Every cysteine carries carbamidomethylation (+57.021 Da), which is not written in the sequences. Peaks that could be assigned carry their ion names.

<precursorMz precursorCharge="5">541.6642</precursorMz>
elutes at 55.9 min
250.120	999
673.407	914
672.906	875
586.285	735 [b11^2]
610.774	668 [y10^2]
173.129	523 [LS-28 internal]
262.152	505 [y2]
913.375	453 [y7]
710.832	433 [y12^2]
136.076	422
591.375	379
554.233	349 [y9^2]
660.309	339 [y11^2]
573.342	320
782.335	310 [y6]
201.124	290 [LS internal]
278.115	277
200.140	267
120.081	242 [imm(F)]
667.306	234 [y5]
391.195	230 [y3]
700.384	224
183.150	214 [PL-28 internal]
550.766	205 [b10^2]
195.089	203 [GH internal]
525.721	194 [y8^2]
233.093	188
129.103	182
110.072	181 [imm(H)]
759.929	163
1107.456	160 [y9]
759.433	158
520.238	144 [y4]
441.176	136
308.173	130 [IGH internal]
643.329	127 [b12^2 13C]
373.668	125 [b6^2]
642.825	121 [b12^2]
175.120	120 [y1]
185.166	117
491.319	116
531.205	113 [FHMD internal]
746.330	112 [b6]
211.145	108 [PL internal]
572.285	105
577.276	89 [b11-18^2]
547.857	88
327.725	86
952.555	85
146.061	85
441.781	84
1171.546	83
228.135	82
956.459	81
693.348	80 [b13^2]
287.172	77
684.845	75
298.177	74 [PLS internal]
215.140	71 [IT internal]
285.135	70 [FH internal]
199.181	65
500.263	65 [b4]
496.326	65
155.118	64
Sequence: SKFHMDPLSGAITVIGHMDFEESR
Assignment confidence: very high, 99%
Modified residues: none; Elemental formula: C118H182N32O37S2; Theoretical neutral mass: 2703.2785 Da; Precursor error: +2.3 ppm; Share of listed intensity explained: 54%; Bond coverage: 16 of 23

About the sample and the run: The specimen is from Homo sapiens. Proteins were cut into peptides with trypsin. The method of fragmentation was HCD.